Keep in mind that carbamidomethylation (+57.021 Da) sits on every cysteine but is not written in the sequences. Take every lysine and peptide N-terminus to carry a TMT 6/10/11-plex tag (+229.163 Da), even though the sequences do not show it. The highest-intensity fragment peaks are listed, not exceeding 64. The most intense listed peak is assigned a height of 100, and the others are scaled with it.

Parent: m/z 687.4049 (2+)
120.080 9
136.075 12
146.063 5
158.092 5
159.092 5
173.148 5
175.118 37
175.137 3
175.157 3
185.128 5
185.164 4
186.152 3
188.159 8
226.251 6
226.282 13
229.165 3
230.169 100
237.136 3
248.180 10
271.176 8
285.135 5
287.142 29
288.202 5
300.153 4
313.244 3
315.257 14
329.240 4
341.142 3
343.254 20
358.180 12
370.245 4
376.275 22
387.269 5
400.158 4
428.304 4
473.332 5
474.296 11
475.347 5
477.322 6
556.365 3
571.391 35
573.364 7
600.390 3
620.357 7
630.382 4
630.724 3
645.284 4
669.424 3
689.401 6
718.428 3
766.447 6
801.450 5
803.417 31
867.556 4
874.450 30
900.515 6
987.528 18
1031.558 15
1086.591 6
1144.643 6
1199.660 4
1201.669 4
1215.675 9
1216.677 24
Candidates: {"IMVDDAIVIR": "confident, 99%"}
PTMs: only the fixed ones; Chemical formula: C58[13C]4H109N14[15N]O17S; Precursor error: +0.1 ppm; Taxon: Homo sapiens; Order taken from the database: none
Explained peaks:
mz,ion
175.12,y1
288.20,y2
387.27,y3
571.39,y5
801.45,y7
900.52,y8
1031.56,y9
343.25,b1
474.30,b2
573.36,b3
803.42,b5
874.45,b6
987.53,b7
1086.59,b8
158.09,y1-NH3
271.18,y2-NH3
370.25,y3-NH3
315.26,a1
300.15,int DAI
230.17,cleaved tag

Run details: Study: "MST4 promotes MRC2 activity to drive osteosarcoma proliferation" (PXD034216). Biological source: Homo sapiens. Enzyme: trypsin. Instrument: Orbitrap Fusion (fragmentation by HCD).